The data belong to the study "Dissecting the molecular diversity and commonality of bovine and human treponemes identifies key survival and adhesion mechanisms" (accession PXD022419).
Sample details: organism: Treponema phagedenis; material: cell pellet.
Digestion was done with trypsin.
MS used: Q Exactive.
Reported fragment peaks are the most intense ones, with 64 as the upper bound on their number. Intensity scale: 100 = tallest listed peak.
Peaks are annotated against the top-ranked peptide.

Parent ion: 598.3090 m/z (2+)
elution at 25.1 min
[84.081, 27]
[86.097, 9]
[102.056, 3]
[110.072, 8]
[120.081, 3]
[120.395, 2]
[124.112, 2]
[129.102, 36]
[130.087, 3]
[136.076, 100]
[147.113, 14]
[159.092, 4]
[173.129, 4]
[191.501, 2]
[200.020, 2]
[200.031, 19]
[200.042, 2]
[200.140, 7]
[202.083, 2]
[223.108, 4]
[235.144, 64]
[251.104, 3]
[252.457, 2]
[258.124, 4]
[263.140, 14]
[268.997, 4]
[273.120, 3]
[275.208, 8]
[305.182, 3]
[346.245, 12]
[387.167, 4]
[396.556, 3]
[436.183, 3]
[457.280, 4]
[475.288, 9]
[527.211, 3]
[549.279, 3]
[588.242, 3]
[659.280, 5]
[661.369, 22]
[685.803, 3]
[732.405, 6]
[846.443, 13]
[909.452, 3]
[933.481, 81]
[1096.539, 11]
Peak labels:
ion	m/z
y(1) +K	147.11
y(2) +K	275.21
y(3) +A	346.25
y(4) +E	475.29
y(5) +W	661.37
y(6) +A	732.41
y(7) +N	846.44
y(8) +S	933.48
y(9) +Y	1096.54
b(2) +VY	263.14
y(1)-H2O	129.10
y(1)-NH3	130.09
y(4)-H2O	457.28
a(2)	235.14
int. AK	200.14
int. SN	202.08
int. YS-CO	223.11
int. YS	251.10
int. AW	258.12
int. SNA	273.12
int. AWE	387.17
int. YSNA	436.18
Imm-K-NH3	84.08
Imm-E	102.06
Imm-Y	136.08
Imm-W	159.09
Interpretation: VYSNAWEAKK
ID confidence: secure, 99%
Modified residues: none
Theoretical neutral mass: 1194.6033 Da
Intensity explained: 84%
Backbone bonds with an ion: 9 of 9
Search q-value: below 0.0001
Precursor neutral mass: 1194.603 Da
Order taken from the database: none